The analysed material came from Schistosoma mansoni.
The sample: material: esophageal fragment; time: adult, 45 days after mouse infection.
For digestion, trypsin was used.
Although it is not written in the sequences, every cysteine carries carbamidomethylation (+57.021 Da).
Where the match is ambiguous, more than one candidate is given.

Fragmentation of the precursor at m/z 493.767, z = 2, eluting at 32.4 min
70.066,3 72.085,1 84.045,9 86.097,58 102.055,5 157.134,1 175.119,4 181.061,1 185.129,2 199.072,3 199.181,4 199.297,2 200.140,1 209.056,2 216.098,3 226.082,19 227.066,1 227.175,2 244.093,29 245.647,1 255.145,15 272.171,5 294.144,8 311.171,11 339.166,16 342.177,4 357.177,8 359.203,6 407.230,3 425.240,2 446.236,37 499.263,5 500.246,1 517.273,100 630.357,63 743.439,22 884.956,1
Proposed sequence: ENLLASSPR, probability 99%
PTMs: none
Molecular formula: C41H71N13O15
Theoretical neutral mass: 985.5193 Da
Intensity explained: 92%
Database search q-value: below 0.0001
Measured neutral mass: 985.519 Da
Ions assigned:
| m/z | ion |
|---|---|
| 175.12 | y1 +R |
| 272.17 | y2 +P |
| 359.20 | y3 +S |
| 446.24 | y4 +S |
| 517.27 | y5 +A |
| 630.36 | y6 +L |
| 743.44 | y7 +L |
| 244.09 | b2 +EN |
| 357.18 | b3 +L |
| 255.15 | y2-NH3 |
| 342.18 | y3-NH3 |
| 499.26 | y5-H2O |
| 500.25 | y5-NH3 |
| 226.08 | b2-H2O |
| 227.07 | b2-NH3 |
| 339.17 | b3-H2O |
| 102.06 | a1 |
| 216.10 | a2 |
| 157.13 | internal LA-CO |
| 185.13 | internal LA |
| 199.18 | internal LL-CO |
| 227.18 | internal LL |
| 70.07 | imm P |
| 84.05 | imm E-H2O |
| 86.10 | imm L/I |